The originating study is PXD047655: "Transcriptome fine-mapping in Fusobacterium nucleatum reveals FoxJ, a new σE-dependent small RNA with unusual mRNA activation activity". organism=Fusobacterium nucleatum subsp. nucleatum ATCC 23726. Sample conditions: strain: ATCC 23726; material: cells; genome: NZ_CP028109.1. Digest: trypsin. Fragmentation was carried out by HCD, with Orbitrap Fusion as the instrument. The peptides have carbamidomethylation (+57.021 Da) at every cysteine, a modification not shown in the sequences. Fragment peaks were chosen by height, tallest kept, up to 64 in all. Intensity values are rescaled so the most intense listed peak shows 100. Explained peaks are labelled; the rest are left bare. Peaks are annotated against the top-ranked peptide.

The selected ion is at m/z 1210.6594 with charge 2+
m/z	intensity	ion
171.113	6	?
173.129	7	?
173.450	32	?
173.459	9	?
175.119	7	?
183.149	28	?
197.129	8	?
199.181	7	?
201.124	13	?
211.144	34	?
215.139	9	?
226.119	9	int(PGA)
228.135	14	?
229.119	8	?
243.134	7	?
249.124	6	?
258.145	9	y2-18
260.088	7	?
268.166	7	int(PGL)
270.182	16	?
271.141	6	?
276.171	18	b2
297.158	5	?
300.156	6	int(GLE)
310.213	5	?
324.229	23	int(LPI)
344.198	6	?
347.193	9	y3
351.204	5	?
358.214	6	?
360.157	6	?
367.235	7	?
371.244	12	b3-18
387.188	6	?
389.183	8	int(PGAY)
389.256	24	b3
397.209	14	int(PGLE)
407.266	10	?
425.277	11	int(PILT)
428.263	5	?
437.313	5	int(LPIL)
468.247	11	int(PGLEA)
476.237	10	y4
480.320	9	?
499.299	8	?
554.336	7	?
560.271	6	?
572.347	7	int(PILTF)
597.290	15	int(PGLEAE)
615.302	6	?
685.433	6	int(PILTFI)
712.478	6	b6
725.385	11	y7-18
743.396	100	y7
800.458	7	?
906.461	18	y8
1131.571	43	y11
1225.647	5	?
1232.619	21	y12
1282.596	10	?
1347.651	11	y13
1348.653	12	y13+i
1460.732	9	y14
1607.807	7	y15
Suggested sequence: FKLPILTFIDTPGAYPGLEAEK
ID confidence: firm, 99%
Chemical formula: C116H178N24O32 | Theoretical neutral mass: 2419.3039 Da | Intensity explained: 56% | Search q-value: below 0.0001 | Protein: Acetyl-coenzyme A carboxylase carboxyl transferase subunit alpha (accA, Q8RG99) | Protein's organism: Fusobacterium nucleatum